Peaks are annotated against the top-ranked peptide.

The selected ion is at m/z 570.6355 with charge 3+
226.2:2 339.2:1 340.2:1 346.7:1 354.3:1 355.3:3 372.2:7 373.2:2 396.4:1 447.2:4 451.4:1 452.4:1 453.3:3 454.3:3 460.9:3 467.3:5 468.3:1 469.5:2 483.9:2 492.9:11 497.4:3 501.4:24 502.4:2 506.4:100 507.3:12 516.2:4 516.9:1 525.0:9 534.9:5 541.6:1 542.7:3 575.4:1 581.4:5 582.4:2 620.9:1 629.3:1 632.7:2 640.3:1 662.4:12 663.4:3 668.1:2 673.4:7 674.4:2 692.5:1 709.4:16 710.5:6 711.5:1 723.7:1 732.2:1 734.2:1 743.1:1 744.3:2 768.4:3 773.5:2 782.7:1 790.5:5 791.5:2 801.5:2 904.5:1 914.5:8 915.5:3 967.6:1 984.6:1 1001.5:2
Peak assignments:
447.2: y4
662.4: y6
790.5: y7
1001.5: y9
501.4: y9(2+)
226.2: b2
453.3: b4
581.4: b5
709.4: b6
355.3: b6(2+)
460.9: b8(2+)
525.0: b9(2+)
582.4: b5+i
663.4: y6+i
710.5: b6+i
Peptide matches: {"KPQVQQPNQSQAQTK": "high"}
Modifications: none
Molecular formula: C71H120N24O25
Theoretical neutral mass: 1708.8856 Da
Share of listed intensity explained: 31%
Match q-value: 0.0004
Protein: PDxFFG protein (mhp165, Q601N7)
Measured neutral mass: 1708.885 Da
Stretches of unproven order: K1-P2, Q3-V4, P7-N8, S10-Q11, A12-K15

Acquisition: Species in the dataset: Mesomycoplasma hyopneumoniae 232 and Mycoplasma feriruminatoris. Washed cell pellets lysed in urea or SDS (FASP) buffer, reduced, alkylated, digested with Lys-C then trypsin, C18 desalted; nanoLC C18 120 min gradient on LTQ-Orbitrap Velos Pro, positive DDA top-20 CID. Experimental condition: strain: 232; material: cells; medium: Hayflick medium without glucose with 0.5% sodium pyruvate; time: 48 h growth. Proteins were cut into peptides with trypsin. Which instrument and fragmentation? LTQ Orbitrap Velos and CID. Fragment masses are of low resolution, good to about 0.5 m/z.